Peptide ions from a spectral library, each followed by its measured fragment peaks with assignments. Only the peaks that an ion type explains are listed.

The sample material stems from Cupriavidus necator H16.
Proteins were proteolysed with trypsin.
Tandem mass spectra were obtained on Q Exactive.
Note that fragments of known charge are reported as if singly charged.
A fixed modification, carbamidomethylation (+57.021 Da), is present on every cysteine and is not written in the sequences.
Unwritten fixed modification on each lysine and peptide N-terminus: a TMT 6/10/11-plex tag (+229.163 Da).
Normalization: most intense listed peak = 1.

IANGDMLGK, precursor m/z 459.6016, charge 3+
104.054:0.23 [imm(M)]
230.171:0.84 [whole tag]
315.261:0.11 [a1]
343.256:0.23 [b1]
376.277:0.41 [y1]
414.293:0.16 [b2]
433.299:1.00 [y2]
528.338:0.11 [b3]
546.383:0.32 [y3]
585.356:0.06 [b4]
700.384:0.76 [b5]
831.425:0.11 [b6]
How sure: high